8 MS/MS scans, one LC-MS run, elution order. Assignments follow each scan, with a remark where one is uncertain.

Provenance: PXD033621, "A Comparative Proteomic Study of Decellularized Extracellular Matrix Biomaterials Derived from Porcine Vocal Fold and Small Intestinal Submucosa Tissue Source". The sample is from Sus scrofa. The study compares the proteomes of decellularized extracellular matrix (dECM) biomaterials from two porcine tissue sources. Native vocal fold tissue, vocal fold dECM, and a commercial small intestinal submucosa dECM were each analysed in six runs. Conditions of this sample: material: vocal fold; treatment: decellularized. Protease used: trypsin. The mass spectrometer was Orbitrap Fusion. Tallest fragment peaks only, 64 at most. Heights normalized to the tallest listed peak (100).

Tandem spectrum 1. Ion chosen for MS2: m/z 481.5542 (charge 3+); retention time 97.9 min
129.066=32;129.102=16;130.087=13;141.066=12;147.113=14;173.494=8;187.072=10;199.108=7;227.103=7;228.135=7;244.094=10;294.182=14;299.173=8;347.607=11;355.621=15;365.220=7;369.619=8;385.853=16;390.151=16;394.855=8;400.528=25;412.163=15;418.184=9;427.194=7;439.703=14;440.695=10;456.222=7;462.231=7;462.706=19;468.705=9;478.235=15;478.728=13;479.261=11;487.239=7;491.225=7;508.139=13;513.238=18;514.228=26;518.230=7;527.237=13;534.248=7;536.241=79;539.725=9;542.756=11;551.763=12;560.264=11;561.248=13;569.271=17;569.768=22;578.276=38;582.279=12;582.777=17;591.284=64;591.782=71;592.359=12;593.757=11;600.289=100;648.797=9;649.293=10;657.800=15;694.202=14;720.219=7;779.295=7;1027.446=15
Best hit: GADPEETILNAFK, carrying a calcium ion in place of two protons (+37.947 Da) at an undetermined site [strong, 90%]
Assigned peaks:
129.066=32 = b2;129.102=16 = y1-H2O;130.087=13 = y1-NH3;141.066=12 = unassigned;147.113=14 = y1;173.494=8 = unassigned;187.072=10 = unassigned;199.108=7 = unassigned;227.103=7 = unassigned;228.135=7 = unassigned;244.094=10 = b3;294.182=14 = y2;299.173=8 = internal LNA;347.607=11 = unassigned;355.621=15 = unassigned;365.220=7 = y3;369.619=8 = unassigned;385.853=16 = unassigned;390.151=16 = unassigned;394.855=8 = unassigned;400.528=25 = y10³⁺;412.163=15 = unassigned;418.184=9 = unassigned;427.194=7 = unassigned;439.703=14 = unassigned;440.695=10 = unassigned;456.222=7 = unassigned;462.231=7 = y4-NH3;462.706=19 = unassigned;468.705=9 = unassigned;478.235=15 = unassigned;478.728=13 = unassigned;479.261=11 = y4;487.239=7 = unassigned;491.225=7 = unassigned;508.139=13 = b5;513.238=18 = unassigned;514.228=26 = unassigned;518.230=7 = unassigned;527.237=13 = unassigned;534.248=7 = unassigned;536.241=79 = unassigned;539.725=9 = unassigned;542.756=11 = y9-H2O²⁺;551.763=12 = y9²⁺;560.264=11 = unassigned;561.248=13 = unassigned;569.271=17 = unassigned;569.768=22 = unassigned;578.276=38 = unassigned;582.279=12 = unassigned;582.777=17 = unassigned;591.284=64 = y10-H2O²⁺;591.782=71 = y10-NH3²⁺;592.359=12 = unassigned;593.757=11 = unassigned;600.289=100 = y10²⁺;648.797=9 = y11-H2O²⁺;649.293=10 = y11-NH3²⁺;657.800=15 = y11²⁺;694.202=14 = unassigned;720.219=7 = b7-H2O;779.295=7 = unassigned;1027.446=15 = unassigned

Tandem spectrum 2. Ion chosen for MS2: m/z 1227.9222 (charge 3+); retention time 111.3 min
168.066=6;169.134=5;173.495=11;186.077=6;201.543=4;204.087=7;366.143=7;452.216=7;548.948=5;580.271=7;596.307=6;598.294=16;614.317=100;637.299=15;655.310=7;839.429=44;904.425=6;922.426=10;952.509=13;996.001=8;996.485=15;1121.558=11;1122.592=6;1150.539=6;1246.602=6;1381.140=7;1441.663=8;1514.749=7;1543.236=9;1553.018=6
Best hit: TGDAGPVGPP(+15.99)GP(+15.99)PGPPGPPGPPSGGFDFSFLPQP(+15.99)PQEK [very weak, 10%] or TGDAGPVGP(+15.99)PGPP(+15.99)GPPGPPGPPSGGFDFSFLPQP(+15.99)PQEK [very weak, 10%] or TGDAGPVGP(+15.99)PGPPGPP(+15.99)GPPGPPSGGFDFSFLPQP(+15.99)PQEK [very weak, 10%]
Assigned peaks for the leading candidate:
168.066=6 = unassigned;169.134=5 = unassigned;173.495=11 = unassigned;186.077=6 = unassigned;201.543=4 = unassigned;204.087=7 = unassigned;366.143=7 = unassigned;452.216=7 = unassigned;548.948=5 = unassigned;580.271=7 = b7-H2O;596.307=6 = y5-H2O;598.294=16 = b7;614.317=100 = y5;637.299=15 = b8-H2O;655.310=7 = b8;839.429=44 = y7;904.425=6 = b11-H2O;922.426=10 = b11;952.509=13 = y8;996.001=8 = unassigned;996.485=15 = unassigned;1121.558=11 = y21²⁺;1122.592=6 = unassigned;1150.539=6 = unassigned;1246.602=6 = unassigned;1381.140=7 = unassigned;1441.663=8 = unassigned;1514.749=7 = unassigned;1543.236=9 = unassigned;1553.018=6 = unassigned

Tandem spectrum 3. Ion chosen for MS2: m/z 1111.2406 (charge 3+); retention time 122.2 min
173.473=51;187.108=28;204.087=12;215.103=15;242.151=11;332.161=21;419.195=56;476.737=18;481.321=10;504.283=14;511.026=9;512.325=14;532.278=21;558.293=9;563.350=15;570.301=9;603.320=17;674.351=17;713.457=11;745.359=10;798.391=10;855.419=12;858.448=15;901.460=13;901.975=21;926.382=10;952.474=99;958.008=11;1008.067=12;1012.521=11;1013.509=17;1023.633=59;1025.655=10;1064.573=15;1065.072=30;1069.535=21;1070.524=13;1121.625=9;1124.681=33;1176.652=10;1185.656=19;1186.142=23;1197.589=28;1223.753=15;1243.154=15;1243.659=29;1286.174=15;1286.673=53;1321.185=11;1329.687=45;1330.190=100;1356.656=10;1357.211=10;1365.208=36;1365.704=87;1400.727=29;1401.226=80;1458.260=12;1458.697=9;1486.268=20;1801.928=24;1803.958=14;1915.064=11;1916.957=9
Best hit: DVFGLAASSDQLNVISC(+58.01)QGLVTP(+15.99)GRP(+15.99)GISLVK [very weak, 30%]
Assigned peaks:
173.473=51 = unassigned;187.108=28 = a2;204.087=12 = unassigned;215.103=15 = b2;242.151=11 = internal GLA;332.161=21 = unassigned;419.195=56 = b4;476.737=18 = unassigned;481.321=10 = unassigned;504.283=14 = a5;511.026=9 = unassigned;512.325=14 = unassigned;532.278=21 = b5;558.293=9 = unassigned;563.350=15 = unassigned;570.301=9 = unassigned;603.320=17 = b6;674.351=17 = b7;713.457=11 = unassigned;745.359=10 = unassigned;798.391=10 = unassigned;855.419=12 = unassigned;858.448=15 = unassigned;901.460=13 = y17²⁺;901.975=21 = unassigned;926.382=10 = unassigned;952.474=99 = unassigned;958.008=11 = y18²⁺;1008.067=12 = unassigned;1012.521=11 = unassigned;1013.509=17 = unassigned;1023.633=59 = unassigned;1025.655=10 = unassigned;1064.573=15 = y20²⁺;1065.072=30 = y20²⁺+i;1069.535=21 = unassigned;1070.524=13 = unassigned;1121.625=9 = unassigned;1124.681=33 = unassigned;1176.652=10 = y22-NH3²⁺;1185.656=19 = unassigned;1186.142=23 = unassigned;1197.589=28 = unassigned;1223.753=15 = unassigned;1243.154=15 = unassigned;1243.659=29 = unassigned;1286.174=15 = y24²⁺;1286.673=53 = unassigned;1321.185=11 = y25-NH3²⁺;1329.687=45 = y25²⁺;1330.190=100 = y25²⁺+i;1356.656=10 = unassigned;1357.211=10 = unassigned;1365.208=36 = y26²⁺;1365.704=87 = y26²⁺+i;1400.727=29 = y27²⁺;1401.226=80 = y27²⁺+i;1458.260=12 = unassigned;1458.697=9 = unassigned;1486.268=20 = unassigned;1801.928=24 = y17;1803.958=14 = unassigned;1915.064=11 = y18;1916.957=9 = unassigned

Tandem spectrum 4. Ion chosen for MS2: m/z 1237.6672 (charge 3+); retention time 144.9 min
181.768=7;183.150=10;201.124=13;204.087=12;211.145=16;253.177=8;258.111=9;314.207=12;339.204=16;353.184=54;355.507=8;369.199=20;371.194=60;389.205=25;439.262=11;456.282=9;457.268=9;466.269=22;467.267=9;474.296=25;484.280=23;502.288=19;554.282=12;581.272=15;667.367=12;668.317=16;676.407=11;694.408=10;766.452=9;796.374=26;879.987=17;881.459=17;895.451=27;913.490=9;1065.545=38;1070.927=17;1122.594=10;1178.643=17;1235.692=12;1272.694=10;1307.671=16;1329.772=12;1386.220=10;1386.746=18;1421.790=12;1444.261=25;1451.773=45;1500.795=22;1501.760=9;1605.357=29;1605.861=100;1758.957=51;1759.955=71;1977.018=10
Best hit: LSSTIPLLN(+0.98)DIVDLQITDPQLLELGLVQSPDGHR [weak, 45%] or LSSTIPLLNDIVDLQ(+0.98)ITDPQLLELGLVQSPDGHR [very weak, 35%]
Assigned peaks for the leading candidate:
181.768=7 = unassigned;183.150=10 = internal IP-CO;201.124=13 = b2;204.087=12 = unassigned;211.145=16 = internal IP;253.177=8 = unassigned;258.111=9 = unassigned;314.207=12 = unassigned;339.204=16 = internal PQL;353.184=54 = unassigned;355.507=8 = unassigned;369.199=20 = y3;371.194=60 = b4-H2O;389.205=25 = b4;439.262=11 = unassigned;456.282=9 = internal LQIT;457.268=9 = unassigned;466.269=22 = unassigned;467.267=9 = unassigned;474.296=25 = a5;484.280=23 = b5-H2O;502.288=19 = b5;554.282=12 = internal PLLN(+0.98)D;581.272=15 = y5;667.367=12 = internal PLLN(+0.98)DI;668.317=16 = y6;676.407=11 = unassigned;694.408=10 = b7-H2O;766.452=9 = unassigned;796.374=26 = y7;879.987=17 = y16²⁺;881.459=17 = unassigned;895.451=27 = y8;913.490=9 = unassigned;1065.545=38 = y10;1070.927=17 = unassigned;1122.594=10 = unassigned;1178.643=17 = y11;1235.692=12 = unassigned;1272.694=10 = unassigned;1307.671=16 = y12;1329.772=12 = unassigned;1386.220=10 = y25²⁺;1386.746=18 = unassigned;1421.790=12 = unassigned;1444.261=25 = unassigned;1451.773=45 = unassigned;1500.795=22 = unassigned;1501.760=9 = unassigned;1605.357=29 = y29²⁺;1605.861=100 = b15-H2O;1758.957=51 = y16;1759.955=71 = b33-H2O²⁺;1977.018=10 = unassigned

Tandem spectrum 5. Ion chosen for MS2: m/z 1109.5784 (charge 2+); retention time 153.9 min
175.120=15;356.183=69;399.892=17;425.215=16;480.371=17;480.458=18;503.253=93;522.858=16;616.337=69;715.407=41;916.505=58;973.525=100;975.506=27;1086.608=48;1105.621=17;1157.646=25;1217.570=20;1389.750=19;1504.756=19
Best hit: (+27.99)-DIVFLVDGSSALGPANFQAIR [weak, 40%]
Assigned peaks:
175.120=15 = y1;356.183=69 = b3;399.892=17 = unassigned;425.215=16 = unassigned;480.371=17 = unassigned;480.458=18 = unassigned;503.253=93 = b4;522.858=16 = unassigned;616.337=69 = b5;715.407=41 = b6;916.505=58 = y8;973.525=100 = y9;975.506=27 = unassigned;1086.608=48 = y10;1105.621=17 = unassigned;1157.646=25 = y11;1217.570=20 = unassigned;1389.750=19 = unassigned;1504.756=19 = unassigned

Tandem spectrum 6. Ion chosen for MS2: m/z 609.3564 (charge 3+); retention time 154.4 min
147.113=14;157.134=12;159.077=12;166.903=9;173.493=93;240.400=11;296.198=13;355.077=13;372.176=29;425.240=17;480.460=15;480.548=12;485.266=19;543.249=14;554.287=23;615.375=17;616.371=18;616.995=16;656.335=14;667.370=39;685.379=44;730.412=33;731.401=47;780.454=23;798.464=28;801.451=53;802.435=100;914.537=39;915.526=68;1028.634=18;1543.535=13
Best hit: LSLLEELILADN(+0.98)QLLK [moderate, 65%] or LSLLEELILADNQ(+0.98)LLK [very weak, 20%]
Assigned peaks for the leading candidate:
147.113=14 = y1;157.134=12 = unassigned;159.077=12 = unassigned;166.903=9 = unassigned;173.493=93 = unassigned;240.400=11 = unassigned;296.198=13 = b3-H2O;355.077=13 = unassigned;372.176=29 = internal LEE;425.240=17 = unassigned;480.460=15 = unassigned;480.548=12 = unassigned;485.266=19 = internal LLEE;543.249=14 = unassigned;554.287=23 = unassigned;615.375=17 = unassigned;616.371=18 = y5;616.995=16 = unassigned;656.335=14 = unassigned;667.370=39 = b6-H2O;685.379=44 = b6;730.412=33 = unassigned;731.401=47 = y6;780.454=23 = b7-H2O;798.464=28 = b7;801.451=53 = unassigned;802.435=100 = y7;914.537=39 = unassigned;915.526=68 = y8;1028.634=18 = unassigned;1543.535=13 = unassigned

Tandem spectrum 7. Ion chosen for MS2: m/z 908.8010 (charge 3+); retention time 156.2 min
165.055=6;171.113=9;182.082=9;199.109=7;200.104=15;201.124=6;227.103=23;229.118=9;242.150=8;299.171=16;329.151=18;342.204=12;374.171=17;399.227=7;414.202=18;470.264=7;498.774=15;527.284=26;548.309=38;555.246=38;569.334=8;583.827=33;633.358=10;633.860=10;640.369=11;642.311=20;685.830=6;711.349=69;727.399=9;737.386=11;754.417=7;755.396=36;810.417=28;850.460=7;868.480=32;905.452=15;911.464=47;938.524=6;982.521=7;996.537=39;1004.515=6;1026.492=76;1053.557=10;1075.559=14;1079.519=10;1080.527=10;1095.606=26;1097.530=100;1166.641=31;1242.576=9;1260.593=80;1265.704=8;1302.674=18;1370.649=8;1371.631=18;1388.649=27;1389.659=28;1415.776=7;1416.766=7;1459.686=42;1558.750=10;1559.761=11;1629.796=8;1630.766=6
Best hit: LDIGQDLIQVAVAQYADTVRPEFY [very strong, 99%]
Assigned peaks:
165.055=6 = unassigned;171.113=9 = internal IG;182.082=9 = y1;199.109=7 = internal PE-CO;200.104=15 = internal AQ;201.124=6 = a2;227.103=23 = internal PE;229.118=9 = b2;242.150=8 = internal IQ;299.171=16 = internal IGQ;329.151=18 = y2;342.204=12 = b3;374.171=17 = internal PEF;399.227=7 = b4;414.202=18 = internal DIGQ;470.264=7 = internal QDLI;498.774=15 = unassigned;527.284=26 = b5;548.309=38 = unassigned;555.246=38 = y4;569.334=8 = unassigned;583.827=33 = unassigned;633.358=10 = unassigned;633.860=10 = unassigned;640.369=11 = unassigned;642.311=20 = b6;685.830=6 = y11-H2O²⁺;711.349=69 = y5;727.399=9 = a7;737.386=11 = b7-H2O;754.417=7 = unassigned;755.396=36 = b7;810.417=28 = y6;850.460=7 = unassigned;868.480=32 = b8;905.452=15 = unassigned;911.464=47 = y7;938.524=6 = unassigned;982.521=7 = unassigned;996.537=39 = b9;1004.515=6 = unassigned;1026.492=76 = y8;1053.557=10 = unassigned;1075.559=14 = unassigned;1079.519=10 = y9-H2O;1080.527=10 = y9-H2O+i;1095.606=26 = b10;1097.530=100 = y9;1166.641=31 = b11;1242.576=9 = y10-H2O;1260.593=80 = y10;1265.704=8 = b12;1302.674=18 = unassigned;1370.649=8 = y11-H2O;1371.631=18 = y11-NH3;1388.649=27 = y11;1389.659=28 = y11+i;1415.776=7 = unassigned;1416.766=7 = unassigned;1459.686=42 = y12;1558.750=10 = y13;1559.761=11 = y13+i;1629.796=8 = y14;1630.766=6 = unassigned

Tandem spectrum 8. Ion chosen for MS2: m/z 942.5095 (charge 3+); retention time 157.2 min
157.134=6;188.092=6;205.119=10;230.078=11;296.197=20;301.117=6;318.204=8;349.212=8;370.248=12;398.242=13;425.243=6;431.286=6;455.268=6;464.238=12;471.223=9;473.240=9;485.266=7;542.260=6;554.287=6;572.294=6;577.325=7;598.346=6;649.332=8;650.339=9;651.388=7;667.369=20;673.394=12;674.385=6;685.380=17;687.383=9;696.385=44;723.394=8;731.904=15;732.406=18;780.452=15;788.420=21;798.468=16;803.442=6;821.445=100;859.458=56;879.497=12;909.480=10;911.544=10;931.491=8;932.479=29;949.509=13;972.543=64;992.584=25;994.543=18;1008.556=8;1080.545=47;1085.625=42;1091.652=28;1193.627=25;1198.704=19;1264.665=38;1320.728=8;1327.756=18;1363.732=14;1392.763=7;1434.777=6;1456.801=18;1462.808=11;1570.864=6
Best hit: ALGGVGPVDLLVN(+0.98)NAAVALMQPFLDTTK [weak, 55%] or ALGGVGPVDLLVNN(+0.98)AAVALMQPFLDTTK [weak, 40%]
Assigned peaks for the leading candidate:
157.134=6 = a2;188.092=6 = unassigned;205.119=10 = unassigned;230.078=11 = internal N(+0.98)N;296.197=20 = unassigned;301.117=6 = internal N(+0.98)NA;318.204=8 = unassigned;349.212=8 = y3;370.248=12 = a5;398.242=13 = b5;425.243=6 = internal PVDL;431.286=6 = unassigned;455.268=6 = b6;464.238=12 = y4;471.223=9 = unassigned;473.240=9 = internal PFLD;485.266=7 = unassigned;542.260=6 = unassigned;554.287=6 = unassigned;572.294=6 = unassigned;577.325=7 = y5;598.346=6 = unassigned;649.332=8 = unassigned;650.339=9 = unassigned;651.388=7 = b8;667.369=20 = unassigned;673.394=12 = unassigned;674.385=6 = unassigned;685.380=17 = unassigned;687.383=9 = unassigned;696.385=44 = unassigned;723.394=8 = unassigned;731.904=15 = unassigned;732.406=18 = unassigned;780.452=15 = unassigned;788.420=21 = unassigned;798.468=16 = unassigned;803.442=6 = y7-H2O;821.445=100 = y7;859.458=56 = unassigned;879.497=12 = b10;909.480=10 = unassigned;911.544=10 = unassigned;931.491=8 = y8-H2O;932.479=29 = y8-NH3;949.509=13 = y8;972.543=64 = unassigned;992.584=25 = b11;994.543=18 = unassigned;1008.556=8 = unassigned;1080.545=47 = y9;1085.625=42 = unassigned;1091.652=28 = b12;1193.627=25 = y10;1198.704=19 = unassigned;1264.665=38 = y11;1320.728=8 = b14;1327.756=18 = unassigned;1363.732=14 = y12;1392.763=7 = unassigned;1434.777=6 = y13;1456.801=18 = unassigned;1462.808=11 = b16;1570.864=6 = unassigned